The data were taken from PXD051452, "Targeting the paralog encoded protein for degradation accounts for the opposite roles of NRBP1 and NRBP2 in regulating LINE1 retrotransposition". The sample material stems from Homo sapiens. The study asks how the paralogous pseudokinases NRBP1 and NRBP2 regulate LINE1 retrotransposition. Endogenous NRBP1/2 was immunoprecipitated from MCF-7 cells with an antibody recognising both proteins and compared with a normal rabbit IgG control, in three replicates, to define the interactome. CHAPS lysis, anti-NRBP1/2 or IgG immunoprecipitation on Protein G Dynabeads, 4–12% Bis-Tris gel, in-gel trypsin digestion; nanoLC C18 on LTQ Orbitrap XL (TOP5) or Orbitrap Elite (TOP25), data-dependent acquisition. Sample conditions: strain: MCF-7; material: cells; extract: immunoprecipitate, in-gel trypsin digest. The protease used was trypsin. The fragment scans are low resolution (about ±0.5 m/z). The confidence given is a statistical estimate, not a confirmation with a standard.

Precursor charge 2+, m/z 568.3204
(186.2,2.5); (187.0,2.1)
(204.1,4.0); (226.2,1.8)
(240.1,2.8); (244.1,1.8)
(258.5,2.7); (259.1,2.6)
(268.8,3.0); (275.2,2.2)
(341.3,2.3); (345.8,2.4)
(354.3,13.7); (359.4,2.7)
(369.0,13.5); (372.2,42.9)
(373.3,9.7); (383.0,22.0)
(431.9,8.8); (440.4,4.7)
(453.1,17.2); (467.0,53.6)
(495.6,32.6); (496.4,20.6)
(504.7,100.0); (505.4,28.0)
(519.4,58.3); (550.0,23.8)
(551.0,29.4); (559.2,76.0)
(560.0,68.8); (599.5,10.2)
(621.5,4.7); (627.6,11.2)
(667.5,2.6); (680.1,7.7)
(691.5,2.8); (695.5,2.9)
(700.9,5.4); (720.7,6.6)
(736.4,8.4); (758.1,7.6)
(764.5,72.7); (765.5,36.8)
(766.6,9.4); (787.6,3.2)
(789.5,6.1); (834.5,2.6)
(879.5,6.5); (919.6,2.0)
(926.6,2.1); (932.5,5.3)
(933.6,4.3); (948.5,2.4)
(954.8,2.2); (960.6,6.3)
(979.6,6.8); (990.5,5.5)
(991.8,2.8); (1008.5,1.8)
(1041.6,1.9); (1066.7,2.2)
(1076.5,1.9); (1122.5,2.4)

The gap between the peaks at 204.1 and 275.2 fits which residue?
Observed difference: 71.1. Matching residue: alanine (A). Residue mass: 71.0.

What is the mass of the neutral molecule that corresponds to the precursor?
Subtract 1.00728 from the m/z and multiply the result by 2: 1134.626 Da.

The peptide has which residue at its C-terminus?
Lysine, written K.

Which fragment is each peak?
204.1 y2 | 275.2 y3 | 372.2 y4 | 979.6 y10 | 627.6 b6 | 764.5 b7 | 383.0 b7²⁺ | 932.5 b9 | 467.0 b9²⁺ | 495.6 b10²⁺ | 186.2 y2-H2O | 354.3 y4-H2O | 691.5 y7-NH3 | 599.5 a6 | 559.2 p-H2O²⁺ | 373.3 y4+i | 765.5 b7+i

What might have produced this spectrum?
1. RLSAQAHPAGK	fairly confident, 90%

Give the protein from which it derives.
Autophagy-related protein 2 homolog A (ATG2A, Q2TAZ0), residues 401 to 411.

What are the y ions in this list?
y2, y3, y4 and y10.

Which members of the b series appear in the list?
b6, b7, b9 and b10.

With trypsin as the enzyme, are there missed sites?
missed=1; after R1.